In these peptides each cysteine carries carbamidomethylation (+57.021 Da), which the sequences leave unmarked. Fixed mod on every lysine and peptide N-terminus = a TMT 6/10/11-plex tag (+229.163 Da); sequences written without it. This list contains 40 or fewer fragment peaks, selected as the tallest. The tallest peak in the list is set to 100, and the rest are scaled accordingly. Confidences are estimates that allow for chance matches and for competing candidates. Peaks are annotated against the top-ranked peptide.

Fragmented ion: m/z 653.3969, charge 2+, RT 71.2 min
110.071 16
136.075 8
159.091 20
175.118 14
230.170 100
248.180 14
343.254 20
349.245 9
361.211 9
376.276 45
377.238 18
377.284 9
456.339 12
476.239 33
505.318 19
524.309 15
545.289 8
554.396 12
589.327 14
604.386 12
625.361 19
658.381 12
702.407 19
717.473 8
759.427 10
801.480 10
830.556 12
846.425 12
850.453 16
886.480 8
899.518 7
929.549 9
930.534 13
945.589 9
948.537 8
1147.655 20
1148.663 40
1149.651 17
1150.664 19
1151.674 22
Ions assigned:
376.276  y1 +K
505.318  y2 +E
604.386  y3 +V
717.473  y4 +L
830.556  y5 +L
945.589  y6 +D
361.211  b1 +M
476.239  b2 +D
589.327  b3 +L
702.407  b4 +L
801.480  b5 +V
230.170  cleaved tag
Top candidate: MDLLVEK (0.99)
PTMs: only the fixed ones | Elemental formula: C53[13C]8H106N10[15N]2O16S | Monoisotopic mass: 1304.7780 Da | Mass error: +1.0 ppm | Explained intensity: 42% | Bond coverage: 6 of 6 | Observed mass: 1304.779 Da | Order taken from the database: none

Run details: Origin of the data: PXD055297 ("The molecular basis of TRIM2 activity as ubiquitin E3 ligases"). The study covers Homo sapiens and Mus musculus. Sample details: method: TMT isobaric labelling, high pH reversed-phase fractionation, nanoLC-MS/MS DDA; fraction: fraction 3. Proteolysis was carried out with trypsin. Method used for fragmentation: HCD.